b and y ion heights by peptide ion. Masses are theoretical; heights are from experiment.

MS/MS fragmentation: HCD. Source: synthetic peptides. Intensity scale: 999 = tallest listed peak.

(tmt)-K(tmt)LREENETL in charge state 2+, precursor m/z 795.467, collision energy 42
[132.102,240] (y1) / [233.150,430] (y2) / [493.332,544] (b4(2+)) / [557.853,911] (b5(2+)) /
[587.428,734] (b1) / [614.874,696] (b6(2+)) / [679.396,999] (b7(2+)) / [700.512,228] (b2) /
[729.919,544] (b8(2+)) / [890.421,291] (y7) / [1003.505,392] (y8)

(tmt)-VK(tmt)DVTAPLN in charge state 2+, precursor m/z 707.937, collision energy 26
[133.061,20] (y1) / [329.239,30] (b1) / [343.198,509] (y3) / [414.235,90] (y4) /
[450.800,40] (b4(2+)) / [501.323,140] (b5(2+)) / [536.842,639] (b6(2+)) / [585.368,200] (b7(2+)) /
[614.351,40] (y6) / [641.910,999] (b8(2+)) / [801.523,90] (b3) / [900.592,80] (b4) /
[1001.640,150] (b5) / [1072.677,849] (b6) / [1086.636,30] (y8)

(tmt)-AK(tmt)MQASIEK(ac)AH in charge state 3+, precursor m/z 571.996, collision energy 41
[156.077,999] (y1) / [227.114,180] (y2) / [301.207,60] (b1) / [329.736,40] (b2(2+)) /
[395.257,50] (b3(2+)) / [397.219,30] (y3) / [459.286,190] (b4(2+)) / [494.804,210] (b5(2+)) /
[538.320,549] (b6(2+)) / [594.862,150] (b7(2+)) / [658.465,30] (b2) / [659.384,210] (b8(2+)) /
[744.436,30] (b9(2+)) / [789.506,30] (b3) / [917.564,30] (b4) / [988.601,30] (b5) /
[1075.633,40] (b6)